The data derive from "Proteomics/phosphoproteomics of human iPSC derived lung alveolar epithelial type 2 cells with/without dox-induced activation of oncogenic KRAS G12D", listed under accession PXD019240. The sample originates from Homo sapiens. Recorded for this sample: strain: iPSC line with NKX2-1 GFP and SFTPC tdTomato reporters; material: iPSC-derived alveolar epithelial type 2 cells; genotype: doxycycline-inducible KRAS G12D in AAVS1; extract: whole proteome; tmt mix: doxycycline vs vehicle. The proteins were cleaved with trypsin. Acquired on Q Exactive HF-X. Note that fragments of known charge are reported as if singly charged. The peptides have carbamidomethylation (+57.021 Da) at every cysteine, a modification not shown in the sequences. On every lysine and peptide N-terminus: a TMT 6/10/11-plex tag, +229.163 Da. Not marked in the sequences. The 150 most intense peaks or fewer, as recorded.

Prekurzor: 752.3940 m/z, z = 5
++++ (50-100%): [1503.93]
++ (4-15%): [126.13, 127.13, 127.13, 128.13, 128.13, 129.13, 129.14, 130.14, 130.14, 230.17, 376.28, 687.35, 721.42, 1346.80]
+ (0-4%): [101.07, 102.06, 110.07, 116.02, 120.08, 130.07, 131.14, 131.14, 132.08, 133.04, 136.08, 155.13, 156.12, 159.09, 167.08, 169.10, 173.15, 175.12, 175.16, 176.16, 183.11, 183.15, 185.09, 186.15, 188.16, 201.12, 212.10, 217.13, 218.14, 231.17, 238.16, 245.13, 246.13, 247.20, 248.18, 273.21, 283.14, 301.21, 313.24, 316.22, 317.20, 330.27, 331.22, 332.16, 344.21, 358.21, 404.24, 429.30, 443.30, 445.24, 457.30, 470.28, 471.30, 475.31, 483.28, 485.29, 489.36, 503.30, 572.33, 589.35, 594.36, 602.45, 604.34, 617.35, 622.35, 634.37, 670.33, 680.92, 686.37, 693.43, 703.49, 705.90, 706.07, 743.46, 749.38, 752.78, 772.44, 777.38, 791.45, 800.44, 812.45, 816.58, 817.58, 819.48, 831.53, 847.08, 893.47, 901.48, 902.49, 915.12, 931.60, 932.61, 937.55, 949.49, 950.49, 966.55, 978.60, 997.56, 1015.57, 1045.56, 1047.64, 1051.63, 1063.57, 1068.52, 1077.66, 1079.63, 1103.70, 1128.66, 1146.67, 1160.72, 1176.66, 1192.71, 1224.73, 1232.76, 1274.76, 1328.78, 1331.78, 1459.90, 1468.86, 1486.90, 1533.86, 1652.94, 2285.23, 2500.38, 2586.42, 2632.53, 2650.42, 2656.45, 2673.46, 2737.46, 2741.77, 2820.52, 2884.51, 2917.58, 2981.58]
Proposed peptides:
#1 SSVNCPFSSQDM[Oxidation]KYPSPFFVFGEKIR (fairly confident)
Mods: oxidation on M12
Monoisotopic mass: 3756.9253 Da
Matched intensity: 30%
Bonds covered: 16 of 25
Source protein: ATP-dependent RNA helicase A (DHX9, Q08211)
Position in protein: 1025-1050
Taxon: Homo sapiens
Measured neutral mass: 3756.934 Da
Fragment annotation: 175.12 [y1], 831.53 [y5], 978.60 [y6], 1077.66 [y7], 1224.73 [y8], 1468.86 [y10], 1652.94 [y12], 812.45 [y16^3], 2650.42 [y18], 2737.46 [y19], 2884.51 [y20], 2981.58 [y21], 317.20 [b1], 404.24 [b2], 503.30 [b3], 617.35 [b4], 777.38 [b5], 2586.42 [y18-CH4SO], 2673.46 [y19-CH4SO], 2820.52 [y20-CH4SO], 2917.58 [y21-CH4SO], 485.29 [b3-H2O], 475.31 [a3], 589.35 [a4], 749.38 [a5], 101.07 [Imm-Q], 102.06 [Imm-E], 120.08 [Imm-F], 133.04 [Imm-C(cam)], 136.08 [Imm-Y], 230.17 [whole tag], 126.13 [reporter], 127.13 [reporter], 127.13 [reporter], 128.13 [reporter], 128.13 [reporter], 129.13 [reporter], 129.14 [reporter], 130.14 [reporter], 130.14 [reporter], 131.14 [reporter], 131.14 [reporter], 231.17 [whole tag isotope]